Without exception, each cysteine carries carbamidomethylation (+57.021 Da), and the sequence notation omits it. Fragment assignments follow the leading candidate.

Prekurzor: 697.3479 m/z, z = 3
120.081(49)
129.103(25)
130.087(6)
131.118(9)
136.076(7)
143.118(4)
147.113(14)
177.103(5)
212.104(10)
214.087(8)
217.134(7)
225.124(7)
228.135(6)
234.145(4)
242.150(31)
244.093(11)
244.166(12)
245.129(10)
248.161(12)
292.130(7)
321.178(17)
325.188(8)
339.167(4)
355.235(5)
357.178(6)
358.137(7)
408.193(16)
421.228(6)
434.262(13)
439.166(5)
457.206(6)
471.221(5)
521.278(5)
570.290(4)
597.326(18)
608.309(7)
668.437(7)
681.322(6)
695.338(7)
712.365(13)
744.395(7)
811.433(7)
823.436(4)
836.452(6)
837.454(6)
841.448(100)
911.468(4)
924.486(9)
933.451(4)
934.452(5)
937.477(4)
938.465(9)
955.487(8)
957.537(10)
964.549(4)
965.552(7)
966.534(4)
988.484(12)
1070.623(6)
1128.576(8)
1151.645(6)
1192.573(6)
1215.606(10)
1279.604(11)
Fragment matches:
147.113: y1 +K
234.145: y2 +S
321.178: y3 +S
434.262: y4 +L
597.326: y5 +Y
744.395: y6 +F
841.448: y7 +P
421.228: y7++
988.484: y8 +M[Oxidation]
1192.573: y10 +GF
1279.604: y11 +S
242.150: b2 +IQ
355.235: b3 +I
712.365: b6 +NEN
811.433: b7 +V
955.487: b9 +SG
129.103: y1-H2O
130.087: y1-NH3
823.436: y7-H2O
924.486: y8-CH4SO
1128.576: y10-CH4SO
1215.606: y11-CH4SO
681.322: y12-NH3++
225.124: b2-NH3
695.338: b6-NH3
937.477: b9-H2O
938.465: b9-NH3
217.134: int. PF-CO
228.135: int. IN
244.093: int. NE
245.129: int. PF
292.130: int. SGF
339.167: int. INE-H2O
357.178: int. INE
358.137: int. NEN
408.193: int. PFY
439.166: int. SGFM[Oxidation]
457.206: int. NENV
471.221: int. INEN
521.278: int. PFYL
608.309: int. PFYLS
120.081: imm F
136.076: imm Y
Sequence: IQINENVSGFM[Oxidation]PFYLSSK (prob. 0.99)
Precursor error: +1.4 ppm

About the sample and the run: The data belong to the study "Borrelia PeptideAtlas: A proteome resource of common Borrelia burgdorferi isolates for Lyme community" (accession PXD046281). Species of origin: Borreliella burgdorferi. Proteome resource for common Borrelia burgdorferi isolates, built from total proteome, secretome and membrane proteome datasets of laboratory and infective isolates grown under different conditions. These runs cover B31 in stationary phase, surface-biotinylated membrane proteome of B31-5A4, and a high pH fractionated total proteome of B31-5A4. Recorded for this sample: run type: fraction series; strain: B31-5A4; extract: total proteome, high pH reversed-phase fractionation; fraction: fraction 12.